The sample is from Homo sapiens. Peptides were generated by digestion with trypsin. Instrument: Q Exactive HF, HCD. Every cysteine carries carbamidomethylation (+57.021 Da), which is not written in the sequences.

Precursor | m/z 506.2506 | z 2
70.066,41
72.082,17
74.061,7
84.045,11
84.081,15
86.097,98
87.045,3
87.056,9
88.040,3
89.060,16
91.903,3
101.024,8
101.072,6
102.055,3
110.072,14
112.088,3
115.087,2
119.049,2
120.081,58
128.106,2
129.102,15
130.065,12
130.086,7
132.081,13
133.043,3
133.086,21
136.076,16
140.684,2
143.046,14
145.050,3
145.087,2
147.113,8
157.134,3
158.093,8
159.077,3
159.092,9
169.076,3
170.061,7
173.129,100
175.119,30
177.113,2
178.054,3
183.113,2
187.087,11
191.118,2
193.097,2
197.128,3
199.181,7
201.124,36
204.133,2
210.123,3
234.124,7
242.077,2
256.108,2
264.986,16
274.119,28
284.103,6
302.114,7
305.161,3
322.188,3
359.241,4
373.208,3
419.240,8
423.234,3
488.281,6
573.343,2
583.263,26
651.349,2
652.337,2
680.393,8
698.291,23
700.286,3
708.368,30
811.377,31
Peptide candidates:
  SLLDCTFR: 0.99
Molecular formula: C43H70N12O14S | Theoretical neutral mass: 1010.4855 Da | Mass error: +1.1 ppm | Bonds covered: 6 of 7
Interpreted peaks: Imm-T at 74.061 | Imm-L/I at 86.097 | Imm-D at 88.040 | Imm-R-NH3 at 112.088 | Imm-F at 120.081 | Imm-C(cam) at 133.043 | y1-NH3 at 158.093 | a2 at 173.129 | y1 at 175.119 | b2-H2O at 183.113 | b2 at 201.124 | y2-NH3 at 305.161 | y2 at 322.188 | y3 at 423.234 | y4 at 583.263 | y5 at 698.291 | y6 at 811.377